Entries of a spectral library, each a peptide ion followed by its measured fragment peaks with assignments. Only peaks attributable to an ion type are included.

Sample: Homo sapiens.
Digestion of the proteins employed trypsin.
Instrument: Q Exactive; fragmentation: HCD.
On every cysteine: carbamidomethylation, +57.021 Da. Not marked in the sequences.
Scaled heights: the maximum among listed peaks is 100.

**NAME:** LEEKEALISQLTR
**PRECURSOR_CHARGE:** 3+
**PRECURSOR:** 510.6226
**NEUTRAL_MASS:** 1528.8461
│ peak_mz │ abundance [%] │ Annotation │
│ 101.071 │ 3 │ immonium Q │
│ 102.055 │ 3 │ immonium E │
│ 158.092 │ 2 │ y1-NH3 │
│ 173.128 │ 2 │ IS-CO internal │
│ 175.119 │ 14 │ y1 │
│ 201.123 │ 3 │ IS internal │
│ 215.139 │ 14 │ a2 │
│ 216.098 │ 10 │ SQ internal │
│ 240.134 │ 6 │ EK-H2O internal │
│ 243.134 │ 10 │ b2 │
│ 250.153 │ 3 │ y4-H2O++ │
│ 258.145 │ 5 │ EK internal │
│ 259.140 │ 3 │ y2-NH3 │
│ 276.167 │ 10 │ y2 │
│ 294.161 │ 3 │ y5-NH3++ │
│ 302.674 │ 2 │ y5++ │
│ 314.170 │ 2 │ EAL internal │
│ 329.181 │ 4 │ KEA internal │
│ 369.176 │ 3 │ EEK-H2O internal │
│ 372.177 │ 3 │ b3 │
│ 372.224 │ 3 │ y3-NH3 │
│ 387.187 │ 2 │ EEK internal │
│ 389.250 │ 24 │ y3 │
│ 442.265 │ 6 │ KEAL internal │
│ 458.225 │ 2 │ EKEA internal │
│ 499.298 │ 3 │ y4-H2O │
│ 517.309 │ 22 │ y4 │
│ 571.307 │ 5 │ b10++ │
│ 586.329 │ 4 │ y5-H2O │
│ 587.312 │ 7 │ y5-NH3 │
│ 604.340 │ 100 │ y5 │
│ 611.302 │ 4 │ b5-H2O │
│ 629.313 │ 4 │ b5 │
│ 644.368 │ 2 │ y11++ │
│ 672.356 │ 5 │ a6 │
│ 682.338 │ 4 │ b6-H2O │
│ 700.348 │ 18 │ b6 │
│ 717.424 │ 25 │ y6 │
│ 785.439 │ 5 │ a7 │
│ 795.423 │ 4 │ b7-H2O │
│ 813.433 │ 36 │ b7 │
│ 830.506 │ 5 │ y7 │
│ 901.546 │ 6 │ y8 │
│ 926.516 │ 3 │ b8 │
│ 1030.587 │ 6 │ y9 │
//
Chance of being right: 99%

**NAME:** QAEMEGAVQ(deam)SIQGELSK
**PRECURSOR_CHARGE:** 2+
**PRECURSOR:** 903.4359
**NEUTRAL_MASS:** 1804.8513
│ peak_mz │ abundance [%] │ Annotation │
│ 101.071 │ 18 │ a1 │
│ 102.055 │ 18 │ immonium E │
│ 104.053 │ 28 │ immonium M │
│ 129.102 │ 52 │ y1-H2O │
│ 130.086 │ 21 │ y1-NH3 │
│ 147.113 │ 35 │ y1 │
│ 172.108 │ 23 │ a2 │
│ 173.128 │ 97 │ SI-CO internal │
│ 182.093 │ 17 │ b2-H2O │
│ 183.076 │ 17 │ b2-NH3 │
│ 200.103 │ 34 │ b2 │
│ 201.123 │ 80 │ SI internal │
│ 234.144 │ 29 │ y2 │
│ 261.091 │ 26 │ EM internal │
│ 311.135 │ 22 │ b3-H2O │
│ 312.118 │ 49 │ b3-NH3 │
│ 318.112 │ 14 │ MEG internal │
│ 329.145 │ 61 │ b3 │
│ 347.228 │ 18 │ y3 │
│ 387.187 │ 20 │ AVQ(deam)S internal │
│ 443.160 │ 23 │ b4-NH3 │
│ 533.292 │ 41 │ y5 │
│ 571.215 │ 13 │ b5-H2O │
│ 629.222 │ 25 │ b6-NH3 │
│ 644.328 │ 15 │ y6-NH3 │
│ 661.352 │ 34 │ y6 │
│ 700.257 │ 20 │ b7-NH3 │
│ 774.430 │ 20 │ y7 │
│ 861.467 │ 55 │ y8 │
│ 894.426 │ 63 │ prec-H2O++ │
│ 972.502 │ 15 │ y9-H2O │
│ 990.508 │ 83 │ y9 │
│ 1089.577 │ 73 │ y10 │
│ 1160.614 │ 31 │ y11 │
│ 1217.636 │ 100 │ y12 │
│ 1346.678 │ 48 │ y13 │
│ 1477.717 │ 36 │ y14 │
│ 1606.769 │ 26 │ y15 │
//
Chance of being right: 99%